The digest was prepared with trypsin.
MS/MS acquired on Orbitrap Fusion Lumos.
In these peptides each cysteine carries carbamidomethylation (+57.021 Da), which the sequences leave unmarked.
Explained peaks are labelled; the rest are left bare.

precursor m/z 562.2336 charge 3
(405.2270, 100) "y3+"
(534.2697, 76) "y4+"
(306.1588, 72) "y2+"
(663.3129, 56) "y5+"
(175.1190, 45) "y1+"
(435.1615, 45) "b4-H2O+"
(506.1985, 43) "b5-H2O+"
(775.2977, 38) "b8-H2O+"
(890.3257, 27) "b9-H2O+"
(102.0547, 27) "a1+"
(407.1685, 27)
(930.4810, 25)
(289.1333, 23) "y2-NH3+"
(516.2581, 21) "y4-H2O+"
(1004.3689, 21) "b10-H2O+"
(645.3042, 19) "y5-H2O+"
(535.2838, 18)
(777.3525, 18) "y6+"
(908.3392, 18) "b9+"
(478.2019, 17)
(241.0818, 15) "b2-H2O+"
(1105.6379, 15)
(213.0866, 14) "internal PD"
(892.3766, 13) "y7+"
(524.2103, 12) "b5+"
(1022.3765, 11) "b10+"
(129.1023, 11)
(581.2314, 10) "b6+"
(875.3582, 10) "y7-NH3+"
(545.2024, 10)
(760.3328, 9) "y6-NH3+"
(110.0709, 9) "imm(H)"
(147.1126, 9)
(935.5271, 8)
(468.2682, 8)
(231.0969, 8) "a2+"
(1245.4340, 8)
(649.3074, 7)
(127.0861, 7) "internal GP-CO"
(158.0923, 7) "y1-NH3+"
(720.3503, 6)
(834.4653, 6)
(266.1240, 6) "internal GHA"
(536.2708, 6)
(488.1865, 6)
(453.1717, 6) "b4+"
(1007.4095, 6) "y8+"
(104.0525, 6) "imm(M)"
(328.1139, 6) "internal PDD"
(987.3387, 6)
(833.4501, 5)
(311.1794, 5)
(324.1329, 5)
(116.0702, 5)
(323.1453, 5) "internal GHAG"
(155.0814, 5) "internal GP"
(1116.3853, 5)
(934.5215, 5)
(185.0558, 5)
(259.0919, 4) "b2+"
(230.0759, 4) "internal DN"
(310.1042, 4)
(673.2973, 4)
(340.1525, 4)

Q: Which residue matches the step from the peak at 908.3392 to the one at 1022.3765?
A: Observed 114.0373, residue mass 114.0429, matched to asparagine (N).

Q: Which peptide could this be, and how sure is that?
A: {"EEGHAGPDDNEEVMR": "very high"}

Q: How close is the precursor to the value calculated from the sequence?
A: Using the theoretical m/z of 562.2338, one obtains an error of -0.3 ppm.

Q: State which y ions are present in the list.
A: y1, y2, y3, y4, y5, y6, y7 and y8.

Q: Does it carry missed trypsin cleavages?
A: No.

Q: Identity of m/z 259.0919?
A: The ion b2+ accounts for m/z 259.0919: the first 2 residues (EE), charge 1+.